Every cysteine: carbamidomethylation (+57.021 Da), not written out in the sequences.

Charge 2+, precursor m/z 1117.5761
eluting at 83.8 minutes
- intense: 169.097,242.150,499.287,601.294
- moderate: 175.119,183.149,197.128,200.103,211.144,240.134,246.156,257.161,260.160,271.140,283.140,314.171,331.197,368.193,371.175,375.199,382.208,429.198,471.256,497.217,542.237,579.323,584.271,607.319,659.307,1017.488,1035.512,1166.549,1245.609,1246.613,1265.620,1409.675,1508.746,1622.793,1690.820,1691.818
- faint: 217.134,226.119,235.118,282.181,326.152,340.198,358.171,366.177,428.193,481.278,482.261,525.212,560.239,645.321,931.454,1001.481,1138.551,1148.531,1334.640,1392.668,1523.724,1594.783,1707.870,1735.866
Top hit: LQVEHPTTEMVSGVNLPAAQL 0.99
PTMs: none
Molecular formula: C97H160N26O32S
Error: -1.6 ppm
Protein: Acetyl-CoA carboxylase (ACC1, Q00955)
Position in protein: 384-404
Taxon: Saccharomyces cerevisiae
Termini: one end was not made by the enzyme
Fragment annotation:
mz,ion
499.287,y5+
242.150,b2+
368.193,int(PAAQ)
240.134,int(PAA)
1166.549,b10+
1409.675,b13+
607.319,b5+
1265.620,b11+
1622.793,b15+
1035.512,b9+
579.323,a5+
271.140,int(GVN)
260.160,y2+
659.307,int(PTTEMV)
429.198,int(PTTE)
1508.746,b14+
314.171,y3-NH3+
331.197,y3+
1707.870,a16+
560.239,int(PTTEM)
1735.866,b16+
358.171,int(SGVN)
366.177,int(VEH)
482.261,y5-NH3+
1148.531,b10-H2O+
1138.551,a10+
1334.640,b12-H2O+
1594.783,a15+
282.181,int(LPA)

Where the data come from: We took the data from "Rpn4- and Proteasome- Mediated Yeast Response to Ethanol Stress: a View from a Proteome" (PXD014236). Species of origin: Saccharomyces cerevisiae. Enzymatic digestion was performed using trypsin. These spectra were measured on Q Exactive HF.